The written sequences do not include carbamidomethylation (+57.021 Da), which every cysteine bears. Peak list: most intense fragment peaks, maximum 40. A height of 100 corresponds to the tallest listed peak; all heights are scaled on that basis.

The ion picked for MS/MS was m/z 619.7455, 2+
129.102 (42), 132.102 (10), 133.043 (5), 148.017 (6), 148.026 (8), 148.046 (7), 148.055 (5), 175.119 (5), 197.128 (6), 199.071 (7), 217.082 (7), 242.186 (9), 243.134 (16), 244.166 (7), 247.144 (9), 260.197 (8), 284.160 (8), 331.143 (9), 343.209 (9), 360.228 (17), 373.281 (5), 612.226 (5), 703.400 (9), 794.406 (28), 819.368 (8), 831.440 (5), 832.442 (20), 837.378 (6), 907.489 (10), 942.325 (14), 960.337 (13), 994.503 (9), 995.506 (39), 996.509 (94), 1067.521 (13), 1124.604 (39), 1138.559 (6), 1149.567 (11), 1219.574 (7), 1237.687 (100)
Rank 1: NPEDSSCTSEI
Reliability: toss-up
Neutral mass: 1237.476 Da
Peak assignments:
mz,ion
132.102,y1
133.043,immonium C(cam)
243.134,y2-H2O
612.226,b6-H2O
960.337,b9-H2O

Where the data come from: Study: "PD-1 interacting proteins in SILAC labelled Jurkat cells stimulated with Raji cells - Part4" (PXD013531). The sample under study is from Homo sapiens. Jurkat-PD-1-OST cells mixed with SILAC heavy (Lys8/Arg10) Raji cells plus SEE, lysed in n-dodecyl-β-maltoside, Strep-Tactin affinity purification, trypsin digestion; Orbitrap Fusion Lumos HCD data-dependent acquisition. Conditions of this sample: strain: Jurkat T cells with heavy-labelled Raji B cells; material: PD-1-OST affinity-purified complexes from cell lysate; extract: Strep-Tactin affinity purification. enzyme=trypsin. Measurements were performed with Orbitrap Fusion Lumos as the instrument. Processing: isotope clusters collapsed and converted to charge 1; other peaks left as measured.